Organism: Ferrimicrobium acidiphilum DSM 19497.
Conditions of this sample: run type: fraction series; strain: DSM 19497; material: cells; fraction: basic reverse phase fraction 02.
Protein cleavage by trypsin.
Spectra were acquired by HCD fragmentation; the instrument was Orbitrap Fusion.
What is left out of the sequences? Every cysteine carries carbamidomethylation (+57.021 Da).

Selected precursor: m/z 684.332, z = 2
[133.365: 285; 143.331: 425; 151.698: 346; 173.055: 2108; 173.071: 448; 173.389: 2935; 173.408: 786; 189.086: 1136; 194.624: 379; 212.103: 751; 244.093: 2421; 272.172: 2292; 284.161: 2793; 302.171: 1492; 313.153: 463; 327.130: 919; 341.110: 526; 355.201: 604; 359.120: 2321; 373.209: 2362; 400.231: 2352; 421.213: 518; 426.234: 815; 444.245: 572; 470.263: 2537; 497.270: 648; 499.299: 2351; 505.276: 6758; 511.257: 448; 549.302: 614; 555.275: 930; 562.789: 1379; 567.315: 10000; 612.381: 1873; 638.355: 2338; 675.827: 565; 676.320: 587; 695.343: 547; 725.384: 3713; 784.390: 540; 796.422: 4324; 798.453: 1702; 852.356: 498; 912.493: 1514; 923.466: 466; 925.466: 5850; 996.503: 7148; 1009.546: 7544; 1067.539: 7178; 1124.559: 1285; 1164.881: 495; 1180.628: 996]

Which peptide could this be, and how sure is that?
{"DGADPNDALVQPR": "almost certain, 99%"}

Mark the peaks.
173.055 b2
244.093 b3
272.172 y2
327.130 internal-DPN
341.110 b4-H2O
359.120 b4
400.231 y3
499.299 y4
505.276 y9++
562.789 y10++
612.381 y5
675.827 precursor-NH3++
798.453 y7
912.493 y8
1009.546 y9
1124.559 y10
Probable second peptide in the scan: TSIAAEASAPPPEK [z=2] - b2 189.086, b3 302.171, b4 373.209, b5 444.245, y4 470.263, y5 567.315, y6 638.355, y7 725.384, y8 796.422, y9 925.466, b11 996.503, y11 1067.539, y12 1180.628